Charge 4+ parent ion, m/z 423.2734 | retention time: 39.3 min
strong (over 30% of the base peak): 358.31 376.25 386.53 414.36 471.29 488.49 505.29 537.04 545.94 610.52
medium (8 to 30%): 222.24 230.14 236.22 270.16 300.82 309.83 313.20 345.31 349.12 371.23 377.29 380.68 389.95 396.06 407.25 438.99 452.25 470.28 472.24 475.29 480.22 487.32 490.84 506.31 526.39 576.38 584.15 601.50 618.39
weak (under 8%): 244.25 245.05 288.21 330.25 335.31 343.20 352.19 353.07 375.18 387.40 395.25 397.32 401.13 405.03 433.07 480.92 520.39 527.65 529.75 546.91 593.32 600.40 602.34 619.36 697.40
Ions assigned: b2 2+ = 236.22, b3 2+ = 300.82, y3 2+ = 309.83, b4 2+ or y1-H2O = 358.31, y1 = 376.25, y1 isotope = 377.29, b2 = 471.29, b2 isotope = 472.24, y2-H2O = 487.32, y4 2+ = 488.49, y2 = 505.29, y2 isotope = 506.31, b5 2+ = 537.04, y5 2+ = 545.94, b6 2+ = 593.32, y6 2+ = 610.52, y3 = 618.39, y3 isotope = 619.36, b4-H2O = 697.40
Candidate: IK[+229.1629]EDK[+229.1629]LEK[+229.1629]
Est. probability: 80%
Not ruled out: LK[+229.1629]EDK[+229.1629]LEK[+229.1629], 20%

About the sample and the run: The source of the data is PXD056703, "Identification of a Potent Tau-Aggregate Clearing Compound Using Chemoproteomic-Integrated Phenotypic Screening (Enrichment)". Taxon: Homo sapiens. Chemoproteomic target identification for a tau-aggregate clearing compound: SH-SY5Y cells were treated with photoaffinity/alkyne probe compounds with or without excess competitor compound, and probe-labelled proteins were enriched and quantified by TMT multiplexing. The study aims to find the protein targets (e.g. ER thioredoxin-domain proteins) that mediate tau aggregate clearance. Sample conditions: strain: SH-SY5Y; material: cell lysate; extract: streptavidin enrichment of probe-labelled proteins. Proteolytic enzyme: trypsin. Spectra were recorded on Orbitrap Fusion Lumos using CID fragmentation. Low-resolution MS/MS; allow 0.5 m/z on fragment masses.